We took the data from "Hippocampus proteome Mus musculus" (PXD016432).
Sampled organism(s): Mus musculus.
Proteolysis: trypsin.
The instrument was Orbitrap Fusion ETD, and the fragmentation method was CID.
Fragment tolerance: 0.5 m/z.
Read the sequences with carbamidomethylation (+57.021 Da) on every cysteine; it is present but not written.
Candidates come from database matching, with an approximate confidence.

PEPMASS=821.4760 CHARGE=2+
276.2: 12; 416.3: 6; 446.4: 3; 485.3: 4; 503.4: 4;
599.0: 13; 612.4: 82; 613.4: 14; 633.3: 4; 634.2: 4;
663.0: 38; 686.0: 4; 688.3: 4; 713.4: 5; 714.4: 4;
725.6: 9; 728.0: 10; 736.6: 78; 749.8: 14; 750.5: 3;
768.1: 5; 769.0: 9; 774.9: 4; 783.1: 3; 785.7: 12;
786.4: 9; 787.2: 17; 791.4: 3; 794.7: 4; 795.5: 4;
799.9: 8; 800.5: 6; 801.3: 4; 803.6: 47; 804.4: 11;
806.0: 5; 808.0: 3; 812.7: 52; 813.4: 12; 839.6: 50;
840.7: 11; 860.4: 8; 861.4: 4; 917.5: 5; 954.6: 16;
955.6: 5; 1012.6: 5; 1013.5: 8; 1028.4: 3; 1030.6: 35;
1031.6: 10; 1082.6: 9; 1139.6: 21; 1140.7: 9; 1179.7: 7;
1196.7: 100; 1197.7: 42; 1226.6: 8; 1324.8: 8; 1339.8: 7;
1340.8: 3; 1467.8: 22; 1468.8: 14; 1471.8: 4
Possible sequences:
- AVFKGGQDNIPVLKR (confident)
Calculated mass: 1640.9362 Da
Precursor error: +0.7 ppm
Intensity explained: 81%
Cleavages seen: 12 of 14
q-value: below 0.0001
Taxon: Mus musculus
Order not shown by the fragments: A1-V2, P11-V12
Marked peaks: 416.3: y3, 485.3: b5-H2O, 503.4: b5, 599.0: y11++, 612.4: y5, 613.4: y5 13C, 663.0: y12++, 688.3: b7, 725.6: y6, 736.6: y13++, 786.4: b8-NH3 or y14++, 803.6: b8, 804.4: b8 13C, 812.7: prec-H2O++, 839.6: y7, 840.7: y7 13C, 917.5: b9, 954.6: y8, 955.6: y8 13C, 1012.6: b10-H2O, 1013.5: b10-NH3, 1030.6: b10, 1031.6: b10 13C, 1082.6: y9, 1139.6: y10, 1140.7: y10 13C, 1179.7: y11-NH3, 1196.7: y11, 1197.7: y11 13C, 1226.6: b12, 1324.8: y12, 1339.8: b13, 1340.8: b13 13C, 1467.8: b14, 1468.8: b14 13C, 1471.8: y13